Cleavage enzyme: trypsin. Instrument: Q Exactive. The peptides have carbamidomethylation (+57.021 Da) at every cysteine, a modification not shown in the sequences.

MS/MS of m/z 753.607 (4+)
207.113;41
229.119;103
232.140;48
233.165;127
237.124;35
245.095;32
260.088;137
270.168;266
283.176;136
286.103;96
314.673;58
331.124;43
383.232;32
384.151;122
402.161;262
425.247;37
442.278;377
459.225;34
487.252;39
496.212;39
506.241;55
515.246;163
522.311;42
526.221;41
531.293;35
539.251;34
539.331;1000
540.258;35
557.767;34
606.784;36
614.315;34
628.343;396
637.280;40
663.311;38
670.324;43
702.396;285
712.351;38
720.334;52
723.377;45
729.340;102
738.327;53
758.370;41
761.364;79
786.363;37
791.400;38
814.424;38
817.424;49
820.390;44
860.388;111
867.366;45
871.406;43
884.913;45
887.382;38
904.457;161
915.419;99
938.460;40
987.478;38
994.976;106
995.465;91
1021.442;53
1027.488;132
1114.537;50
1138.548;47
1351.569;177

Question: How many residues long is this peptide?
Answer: Residues: 28.

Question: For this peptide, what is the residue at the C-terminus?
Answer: It is arginine (R).

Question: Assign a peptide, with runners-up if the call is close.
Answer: SGDAAIVDMVPGKPM[Oxidation]CVESFSDYPPLGR (0.90) or SGDAAIVDM[Oxidation]VPGKPMCVESFSDYPPLGR (0.05)

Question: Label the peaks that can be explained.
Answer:
ion	m/z
int(VE)	229.119
y(2)	232.140
int(PM[Oxidation])	245.095
b(3)	260.088
y(5)++	270.168
int(PGK)	283.176
b(4)	331.124
b(5)-H2O	384.151
b(5)	402.161
y(4)-NH3	425.247
y(4)	442.278
int(IVDM)	459.225
a(6)	487.252
b(6)	515.246
y(5)-NH3	522.311
y(5)	539.331
b(7)	614.315
y(6)	702.396
b(8)	729.340
y(7)	817.424
b(9)	860.388
y(8)	904.457
y(10)	1138.548

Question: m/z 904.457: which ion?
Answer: You are looking at y(8) at m/z 904.457, which corresponds to the last 8 residues (SDYPPLGR), charge 1+.